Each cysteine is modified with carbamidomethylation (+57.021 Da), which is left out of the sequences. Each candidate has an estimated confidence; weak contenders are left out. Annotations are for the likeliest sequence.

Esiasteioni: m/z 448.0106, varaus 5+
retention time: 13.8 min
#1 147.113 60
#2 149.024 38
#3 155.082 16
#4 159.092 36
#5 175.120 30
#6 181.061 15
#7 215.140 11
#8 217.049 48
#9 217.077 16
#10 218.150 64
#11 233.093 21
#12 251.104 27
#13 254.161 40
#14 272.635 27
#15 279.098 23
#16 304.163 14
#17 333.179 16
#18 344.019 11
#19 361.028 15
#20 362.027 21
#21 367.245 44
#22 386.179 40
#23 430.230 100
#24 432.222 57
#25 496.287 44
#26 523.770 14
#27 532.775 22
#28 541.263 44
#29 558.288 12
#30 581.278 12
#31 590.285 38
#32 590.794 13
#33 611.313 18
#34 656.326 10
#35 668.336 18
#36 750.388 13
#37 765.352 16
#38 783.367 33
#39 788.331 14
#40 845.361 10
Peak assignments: 175.120 = y1 +R; 304.163 = y2 +E; 432.222 = y3 +Q; 656.326 = y10^2; 386.179 = b4; 788.331 = b7 +WSE; 159.092 = imm. W
Call: GGRDWSEHSQRLEEHQER (90%)
Modifications: none
Formula: C91H138N34O33
Precursor mass error: +0.0 ppm
Share of listed intensity explained: 18%
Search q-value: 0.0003
Neutral mass: 2235.017 Da
Residues the ladder does not order: G1-D4, W5-E7, S9-H15

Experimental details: Sample organism: Bos taurus. Conditions of this sample: material: anterior pituitary; time: 21 weeks of age. Digestion: trypsin. Fragmentation was carried out by HCD, with Q Exactive HF as the instrument.